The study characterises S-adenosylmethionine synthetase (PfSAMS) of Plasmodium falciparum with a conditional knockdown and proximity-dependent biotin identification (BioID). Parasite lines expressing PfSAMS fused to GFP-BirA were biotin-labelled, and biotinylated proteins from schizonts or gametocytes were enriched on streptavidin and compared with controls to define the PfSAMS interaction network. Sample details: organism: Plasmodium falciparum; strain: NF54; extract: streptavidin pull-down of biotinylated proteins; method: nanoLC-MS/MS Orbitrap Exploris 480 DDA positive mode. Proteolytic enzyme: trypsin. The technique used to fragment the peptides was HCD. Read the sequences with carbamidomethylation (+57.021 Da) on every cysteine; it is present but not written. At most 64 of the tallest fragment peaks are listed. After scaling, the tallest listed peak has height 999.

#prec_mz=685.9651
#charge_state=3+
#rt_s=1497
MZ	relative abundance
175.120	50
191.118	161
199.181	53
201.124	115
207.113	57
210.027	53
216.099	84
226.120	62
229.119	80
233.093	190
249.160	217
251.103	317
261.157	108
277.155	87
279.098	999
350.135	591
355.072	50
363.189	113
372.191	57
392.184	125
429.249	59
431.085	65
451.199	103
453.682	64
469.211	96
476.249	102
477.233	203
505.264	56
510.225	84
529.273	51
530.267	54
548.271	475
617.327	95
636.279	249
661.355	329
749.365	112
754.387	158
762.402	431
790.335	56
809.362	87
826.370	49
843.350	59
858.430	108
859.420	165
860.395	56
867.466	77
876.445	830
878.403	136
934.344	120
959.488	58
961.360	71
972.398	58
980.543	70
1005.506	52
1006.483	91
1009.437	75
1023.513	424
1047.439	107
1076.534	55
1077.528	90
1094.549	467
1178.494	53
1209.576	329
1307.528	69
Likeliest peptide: IYEAHCCLMEICSQNK, probability 99%
Elemental formula: C84H134N24O28S4
Monoisotopic mass: 2054.8682 Da
Backbone bonds with an ion: 9 of 15
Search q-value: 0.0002
Measured neutral mass: 2054.873 Da
Peak annotations: a2 = 249.160, y2 = 261.157, b2 = 277.155, y3-NH3 = 372.191, y4 = 476.249, b4 = 477.233, y5 = 636.279, y6 = 749.365, y12++ = 790.335, y7-H2O = 860.395, y7 = 878.403, b7 = 934.344, y8 = 1009.437, b8 = 1047.439, b9 = 1178.494, b10 = 1307.528